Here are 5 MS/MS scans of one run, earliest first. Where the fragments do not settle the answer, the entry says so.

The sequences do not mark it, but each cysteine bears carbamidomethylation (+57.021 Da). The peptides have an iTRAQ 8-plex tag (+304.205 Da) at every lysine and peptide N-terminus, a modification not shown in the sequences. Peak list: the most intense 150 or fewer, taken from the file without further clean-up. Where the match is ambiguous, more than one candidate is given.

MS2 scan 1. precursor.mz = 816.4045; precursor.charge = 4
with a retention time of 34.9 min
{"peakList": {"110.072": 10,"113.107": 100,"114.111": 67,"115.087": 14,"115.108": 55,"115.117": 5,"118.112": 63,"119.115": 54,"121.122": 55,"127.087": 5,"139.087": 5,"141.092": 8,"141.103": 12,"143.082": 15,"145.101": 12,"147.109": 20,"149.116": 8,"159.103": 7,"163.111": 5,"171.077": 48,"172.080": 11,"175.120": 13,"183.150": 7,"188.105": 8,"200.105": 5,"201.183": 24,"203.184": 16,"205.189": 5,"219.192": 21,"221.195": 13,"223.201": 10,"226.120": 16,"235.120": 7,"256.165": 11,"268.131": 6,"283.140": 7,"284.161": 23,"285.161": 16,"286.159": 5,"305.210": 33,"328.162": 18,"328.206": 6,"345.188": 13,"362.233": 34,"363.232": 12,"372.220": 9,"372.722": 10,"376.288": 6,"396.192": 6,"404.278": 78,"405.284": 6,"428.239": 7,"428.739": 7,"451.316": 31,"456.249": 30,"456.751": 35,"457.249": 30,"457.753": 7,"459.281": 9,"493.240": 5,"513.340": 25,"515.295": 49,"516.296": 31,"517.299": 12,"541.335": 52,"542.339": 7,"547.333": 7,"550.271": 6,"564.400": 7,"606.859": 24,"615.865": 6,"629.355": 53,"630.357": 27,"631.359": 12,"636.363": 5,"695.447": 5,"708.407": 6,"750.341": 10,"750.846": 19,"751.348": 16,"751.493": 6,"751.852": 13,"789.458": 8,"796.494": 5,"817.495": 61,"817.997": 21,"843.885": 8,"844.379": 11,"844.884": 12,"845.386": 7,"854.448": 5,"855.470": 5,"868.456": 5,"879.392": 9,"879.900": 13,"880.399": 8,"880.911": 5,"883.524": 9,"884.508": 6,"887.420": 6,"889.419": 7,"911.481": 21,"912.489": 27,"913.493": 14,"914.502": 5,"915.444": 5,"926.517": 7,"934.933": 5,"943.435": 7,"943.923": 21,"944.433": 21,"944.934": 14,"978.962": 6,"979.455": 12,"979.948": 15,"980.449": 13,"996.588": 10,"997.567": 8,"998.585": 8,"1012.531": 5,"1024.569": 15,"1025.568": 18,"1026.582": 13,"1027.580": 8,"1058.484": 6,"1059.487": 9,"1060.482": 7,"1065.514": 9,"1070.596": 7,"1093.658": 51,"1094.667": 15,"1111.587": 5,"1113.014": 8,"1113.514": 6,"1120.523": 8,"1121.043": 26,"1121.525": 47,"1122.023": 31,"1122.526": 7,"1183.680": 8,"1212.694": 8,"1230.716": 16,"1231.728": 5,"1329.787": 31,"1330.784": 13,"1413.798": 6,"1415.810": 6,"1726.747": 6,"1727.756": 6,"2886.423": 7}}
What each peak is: 175.120 (y1), 345.188 (y3), 515.295 (y5), 887.420 (y9), 1058.484 (y11), 750.341 (y15++), 362.233 (b1), 459.281 (b2), 629.355 (b4), 911.481 (b7), 1024.569 (b8), 328.162 (y3-NH3), 708.407 (b5-H2O), 305.210 (cleaved tag), 113.107 (reporter ion), 114.111 (reporter ion), 115.108 (reporter ion), 115.117 (reporter ion), 118.112 (reporter ion), 119.115 (reporter ion), 121.122 (reporter ion), 516.296 (y5 iso1), 517.299 (y5 iso2), 630.357 (b4 iso1), 631.359 (b4 iso2), 1025.568 (b8 iso1)
Candidate sequences:
- GPP[Oxidation]GPQGLP[Oxidation]GLAGAAGEP[Oxidation]GRDGNP[Oxidation]GSDGLP[Oxidation]GR: 40%
Observed mass: 3261.589 Da

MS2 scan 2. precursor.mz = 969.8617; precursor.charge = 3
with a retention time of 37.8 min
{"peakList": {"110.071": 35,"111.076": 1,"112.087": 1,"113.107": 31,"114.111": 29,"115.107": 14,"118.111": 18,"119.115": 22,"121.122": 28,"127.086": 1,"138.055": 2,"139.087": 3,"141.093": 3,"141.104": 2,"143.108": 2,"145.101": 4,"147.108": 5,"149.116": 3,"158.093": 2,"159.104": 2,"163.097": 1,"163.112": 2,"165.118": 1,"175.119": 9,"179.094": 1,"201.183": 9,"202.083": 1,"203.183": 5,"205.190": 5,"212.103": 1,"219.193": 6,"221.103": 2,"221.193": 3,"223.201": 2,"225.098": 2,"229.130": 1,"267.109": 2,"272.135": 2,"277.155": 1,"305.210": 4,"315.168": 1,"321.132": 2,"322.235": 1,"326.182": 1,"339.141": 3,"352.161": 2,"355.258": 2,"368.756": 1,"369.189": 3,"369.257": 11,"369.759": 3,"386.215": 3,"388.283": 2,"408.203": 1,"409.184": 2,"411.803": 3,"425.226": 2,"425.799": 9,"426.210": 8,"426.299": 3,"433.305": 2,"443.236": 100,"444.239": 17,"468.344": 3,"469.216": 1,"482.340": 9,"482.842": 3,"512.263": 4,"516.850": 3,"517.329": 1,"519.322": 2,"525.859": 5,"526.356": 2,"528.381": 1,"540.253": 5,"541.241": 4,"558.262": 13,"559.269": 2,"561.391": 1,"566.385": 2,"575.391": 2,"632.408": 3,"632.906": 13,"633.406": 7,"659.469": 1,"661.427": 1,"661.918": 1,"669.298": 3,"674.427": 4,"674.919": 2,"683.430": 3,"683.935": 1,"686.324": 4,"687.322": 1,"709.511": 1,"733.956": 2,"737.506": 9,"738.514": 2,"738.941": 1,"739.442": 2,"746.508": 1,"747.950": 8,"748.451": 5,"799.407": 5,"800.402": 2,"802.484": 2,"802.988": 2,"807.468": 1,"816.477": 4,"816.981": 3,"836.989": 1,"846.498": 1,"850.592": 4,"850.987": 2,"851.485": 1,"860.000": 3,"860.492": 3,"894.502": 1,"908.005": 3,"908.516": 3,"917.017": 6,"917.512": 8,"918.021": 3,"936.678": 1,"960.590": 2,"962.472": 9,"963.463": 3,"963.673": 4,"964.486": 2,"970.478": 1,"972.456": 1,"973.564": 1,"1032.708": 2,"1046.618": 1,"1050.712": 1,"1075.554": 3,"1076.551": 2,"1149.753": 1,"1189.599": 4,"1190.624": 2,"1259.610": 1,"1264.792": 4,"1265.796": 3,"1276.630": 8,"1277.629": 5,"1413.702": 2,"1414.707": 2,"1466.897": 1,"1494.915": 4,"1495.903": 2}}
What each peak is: 175.119 (y1), 386.215 (y3), 443.236 (y4), 558.262 (y5), 686.324 (y6), 799.407 (y7), 962.472 (y8), 1075.554 (y9), 1189.599 (y10), 1276.630 (y11), 1413.702 (y12), 737.506 (b1), 369.257 (b1++), 850.592 (b2), 425.799 (b2++), 963.673 (b3), 482.340 (b3++), 1050.712 (b4), 525.859 (b4++), 575.391 (b5++), 1264.792 (b6), 632.906 (b6++), 683.430 (b7++), 1494.915 (b8), 747.950 (b8++), 816.477 (b9++), 860.000 (b10++), 917.017 (b11++), 973.564 (b12++), 158.093 (y1-NH3), 272.135 (y2-NH3), 369.189 (y3-NH3), 425.226 (y4-H2O), 426.210 (y4-NH3), 541.241 (y5-NH3), 669.298 (y6-NH3), 1259.610 (y11-NH3), 1032.708 (b4-H2O), 516.850 (b4-H2O++), 566.385 (b5-H2O++), 674.427 (b7-H2O++), 674.919 (b7-NH3++), 738.941 (b8-H2O++), 739.442 (b8-NH3++), 807.468 (b9-H2O++), 850.987 (b10-H2O++), 908.005 (b11-H2O++), 709.511 (a1), 1466.897 (a8), 202.083 (int(SN)), 212.103 (int(PN)), 225.098 (int(HS)), 267.109 (int(EH)), 277.155 (int(IY)), 315.168 (int(SNI)), 321.132 (int(HSN-H2O)), 339.141 (int(HSN)), 110.071 (imm. H), 112.087 (imm. R-NH3), 305.210 (cleaved tag), 113.107 (reporter ion), 114.111 (reporter ion), 115.107 (reporter ion), 118.111 (reporter ion), 119.115 (reporter ion), 121.122 (reporter ion), 111.076 (imm. H iso1), 369.759 (b1++ iso1), 426.299 (b2++ iso1), 444.239 (y4 iso1), 482.842 (b3++ iso1), 526.356 (b4++ iso1), 559.269 (y5 iso1), 633.406 (b6++ iso1), 683.935 (b7++ iso1), 687.322 (y6 iso1), 738.514 (b1 iso1), 748.451 (b8++ iso1), 816.981 (b9++ iso1), 851.485 (b10-H2O++ iso1), 917.512 (b11++ iso1), 918.021 (b11++ iso2), 1076.551 (y9 iso1), 1265.796 (b6 iso1), 1277.629 (y11 iso1), 1414.707 (y12 iso1)
Candidate sequences:
- KLISVDTEHSNIYLQN[Deamidated]GPNR: 99%
Elemental formula: C113[13C]14H207N35[15N]2O40 | Theoretical neutral mass: 2906.5711 Da | Explained intensity: 80% | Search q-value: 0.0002 | Observed mass: 2906.563 Da | Order not fixed by the main ion series: P18-N19

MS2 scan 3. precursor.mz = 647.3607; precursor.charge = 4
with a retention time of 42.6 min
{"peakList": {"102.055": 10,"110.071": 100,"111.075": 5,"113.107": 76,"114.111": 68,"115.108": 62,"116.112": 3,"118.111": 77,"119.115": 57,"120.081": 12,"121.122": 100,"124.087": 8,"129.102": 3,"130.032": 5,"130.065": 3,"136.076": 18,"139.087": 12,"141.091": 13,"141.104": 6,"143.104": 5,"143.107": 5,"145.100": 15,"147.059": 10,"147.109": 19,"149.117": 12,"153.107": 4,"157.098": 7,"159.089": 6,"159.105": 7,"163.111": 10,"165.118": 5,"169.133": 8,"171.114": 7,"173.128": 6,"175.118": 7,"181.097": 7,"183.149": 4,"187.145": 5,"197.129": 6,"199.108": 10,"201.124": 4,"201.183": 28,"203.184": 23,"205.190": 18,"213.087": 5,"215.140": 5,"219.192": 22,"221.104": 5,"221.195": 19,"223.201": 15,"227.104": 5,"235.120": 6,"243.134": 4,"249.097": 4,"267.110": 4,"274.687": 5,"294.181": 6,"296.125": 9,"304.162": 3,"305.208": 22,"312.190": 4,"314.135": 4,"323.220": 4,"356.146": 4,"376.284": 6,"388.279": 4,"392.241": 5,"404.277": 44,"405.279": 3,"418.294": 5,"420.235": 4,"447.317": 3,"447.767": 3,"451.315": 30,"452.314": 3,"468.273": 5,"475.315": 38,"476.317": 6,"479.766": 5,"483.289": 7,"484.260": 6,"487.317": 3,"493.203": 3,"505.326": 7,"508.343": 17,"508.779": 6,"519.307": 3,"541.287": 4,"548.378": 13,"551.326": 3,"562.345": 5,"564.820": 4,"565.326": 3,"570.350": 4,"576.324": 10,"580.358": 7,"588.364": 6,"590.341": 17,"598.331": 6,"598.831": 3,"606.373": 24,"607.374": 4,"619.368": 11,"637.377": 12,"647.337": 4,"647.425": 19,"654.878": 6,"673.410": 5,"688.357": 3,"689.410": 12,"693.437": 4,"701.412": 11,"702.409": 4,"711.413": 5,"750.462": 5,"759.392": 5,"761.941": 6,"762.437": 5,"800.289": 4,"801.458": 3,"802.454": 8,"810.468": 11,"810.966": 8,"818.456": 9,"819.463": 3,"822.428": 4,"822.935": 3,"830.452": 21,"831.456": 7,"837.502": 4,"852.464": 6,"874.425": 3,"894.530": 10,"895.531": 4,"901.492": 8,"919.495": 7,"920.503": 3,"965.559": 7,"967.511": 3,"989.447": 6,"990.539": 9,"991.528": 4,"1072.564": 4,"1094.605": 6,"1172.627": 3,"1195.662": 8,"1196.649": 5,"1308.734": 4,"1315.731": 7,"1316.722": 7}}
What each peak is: no assignments
Candidate sequences: no confident match
Observed mass: 2585.414 Da

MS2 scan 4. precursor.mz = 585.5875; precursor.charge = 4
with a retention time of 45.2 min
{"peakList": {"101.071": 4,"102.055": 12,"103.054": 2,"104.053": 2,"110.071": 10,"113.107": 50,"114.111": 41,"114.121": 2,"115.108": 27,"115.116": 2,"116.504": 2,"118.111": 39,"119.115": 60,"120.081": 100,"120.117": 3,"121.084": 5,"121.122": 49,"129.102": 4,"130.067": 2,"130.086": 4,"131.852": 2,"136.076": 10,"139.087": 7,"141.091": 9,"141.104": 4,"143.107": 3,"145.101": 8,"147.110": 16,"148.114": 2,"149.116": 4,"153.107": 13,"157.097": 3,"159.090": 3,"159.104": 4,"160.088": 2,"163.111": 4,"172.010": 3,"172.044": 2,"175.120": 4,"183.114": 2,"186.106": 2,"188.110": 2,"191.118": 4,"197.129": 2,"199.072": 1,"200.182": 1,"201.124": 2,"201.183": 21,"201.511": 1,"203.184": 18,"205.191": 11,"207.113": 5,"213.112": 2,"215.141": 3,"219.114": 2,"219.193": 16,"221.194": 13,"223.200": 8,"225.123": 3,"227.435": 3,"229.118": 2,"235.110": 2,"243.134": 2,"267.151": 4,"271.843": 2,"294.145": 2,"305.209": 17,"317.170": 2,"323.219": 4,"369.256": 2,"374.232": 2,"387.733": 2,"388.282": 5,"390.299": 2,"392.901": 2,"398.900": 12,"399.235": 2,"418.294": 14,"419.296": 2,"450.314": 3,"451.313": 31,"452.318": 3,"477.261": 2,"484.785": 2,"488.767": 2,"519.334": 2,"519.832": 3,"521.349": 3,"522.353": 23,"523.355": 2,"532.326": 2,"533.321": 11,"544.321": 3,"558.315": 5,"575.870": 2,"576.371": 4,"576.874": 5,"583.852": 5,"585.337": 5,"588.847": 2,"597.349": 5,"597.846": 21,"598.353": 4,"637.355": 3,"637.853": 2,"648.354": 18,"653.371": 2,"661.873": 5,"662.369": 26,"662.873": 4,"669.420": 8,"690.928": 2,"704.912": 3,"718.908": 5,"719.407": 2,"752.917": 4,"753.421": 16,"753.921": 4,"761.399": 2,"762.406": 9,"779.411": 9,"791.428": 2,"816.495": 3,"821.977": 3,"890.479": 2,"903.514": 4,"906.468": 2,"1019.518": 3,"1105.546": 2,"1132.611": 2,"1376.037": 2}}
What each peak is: 451.313 (y1), 522.353 (y2), 669.420 (y3), 816.495 (y4), 903.514 (y5), 418.294 (b1), 533.321 (b2), 648.354 (b3), 597.846 (b5++), 662.369 (b6++), 718.908 (b7++), 588.847 (b5-H2O++), 653.371 (b6-H2O++), 753.421 (b8-H2O++), 390.299 (a1), 102.055 (imm. E), 305.209 (cleaved tag), 113.107 (reporter ion), 114.111 (reporter ion), 114.121 (reporter ion), 115.108 (reporter ion), 115.116 (reporter ion), 118.111 (reporter ion), 119.115 (reporter ion), 120.117 (reporter ion), 121.122 (reporter ion), 419.296 (b1 iso1), 452.318 (y1 iso1), 523.355 (y2 iso1), 598.353 (b5++ iso1), 662.873 (b6++ iso1), 719.407 (b7++ iso1), 753.921 (b8-H2O++ iso1)
Candidate sequences:
- LDN[Deamidated]NKELSFFAK: 90%
- LDNN[Deamidated]KELSFFAK: 5%
Elemental formula: C86[13C]21H171N24[15N]3O30 | Theoretical neutral mass: 2338.3301 Da | Explained intensity: 50% | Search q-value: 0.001 | Observed mass: 2338.321 Da | Order not fixed by the main ion series: N4-K5

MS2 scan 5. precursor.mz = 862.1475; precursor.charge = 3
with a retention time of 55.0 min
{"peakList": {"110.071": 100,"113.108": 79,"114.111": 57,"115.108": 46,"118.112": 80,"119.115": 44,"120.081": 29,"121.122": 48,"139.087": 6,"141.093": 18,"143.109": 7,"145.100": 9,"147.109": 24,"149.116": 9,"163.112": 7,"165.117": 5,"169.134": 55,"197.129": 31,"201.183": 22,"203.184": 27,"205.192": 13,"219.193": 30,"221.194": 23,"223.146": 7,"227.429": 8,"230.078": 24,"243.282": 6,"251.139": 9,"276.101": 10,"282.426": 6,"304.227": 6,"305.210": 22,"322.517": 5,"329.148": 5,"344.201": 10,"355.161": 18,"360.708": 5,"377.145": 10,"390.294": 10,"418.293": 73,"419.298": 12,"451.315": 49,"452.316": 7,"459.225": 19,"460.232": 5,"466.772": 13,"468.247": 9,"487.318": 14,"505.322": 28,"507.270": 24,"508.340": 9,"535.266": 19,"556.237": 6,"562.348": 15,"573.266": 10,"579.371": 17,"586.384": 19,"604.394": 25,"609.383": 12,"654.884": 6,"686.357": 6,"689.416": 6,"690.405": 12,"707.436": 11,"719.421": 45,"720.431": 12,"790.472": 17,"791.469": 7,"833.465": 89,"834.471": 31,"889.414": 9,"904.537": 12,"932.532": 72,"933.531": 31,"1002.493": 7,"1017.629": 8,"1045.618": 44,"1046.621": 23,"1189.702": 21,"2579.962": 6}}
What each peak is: 451.315 (y1), 579.371 (y2), 707.436 (y3), 418.293 (b1), 505.322 (b2), 604.394 (b3), 719.421 (b4), 833.465 (b5), 932.532 (b6), 1045.618 (b7), 562.348 (y2-NH3), 690.405 (y3-NH3), 790.472 (y4-CH4SO), 487.318 (b2-H2O), 586.384 (b3-H2O), 390.294 (a1), 904.537 (a6), 169.134 (int(PV-CO)), 197.129 (int(PV)), 276.101 (int(M[Oxidation]Q)), 377.145 (int(FDN)), 459.225 (int(PVFD)), 573.266 (int(PVFDN)), 305.210 (cleaved tag), 113.108 (reporter ion), 114.111 (reporter ion), 115.108 (reporter ion), 118.112 (reporter ion), 119.115 (reporter ion), 121.122 (reporter ion), 419.298 (b1 iso1), 452.316 (y1 iso1), 460.232 (int(PVFD) iso1), 791.469 (y4-CH4SO iso1), 834.471 (b5 iso1), 933.531 (b6 iso1), 1046.621 (b7 iso1)
Candidate sequences:
- ISVN[Deamidated]NVLPVFDNLM[Oxidation]QQK: 75%
- ISVN[Deamidated]NVLP[Oxidation]VFDNLMQQK: 25%
Observed mass: 2583.421 Da

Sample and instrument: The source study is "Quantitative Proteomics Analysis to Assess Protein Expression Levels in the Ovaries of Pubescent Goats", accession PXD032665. The sample material stems from Capra hircus. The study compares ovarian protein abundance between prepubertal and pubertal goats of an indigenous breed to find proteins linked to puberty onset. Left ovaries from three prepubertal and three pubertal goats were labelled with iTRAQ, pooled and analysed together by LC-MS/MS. Sample conditions: strain: Anhui white goat; material: ovary; itraq mix: prepubertal and pubertal ovaries. Cleavage enzyme: trypsin. Analysis was carried out on Q Exactive HF.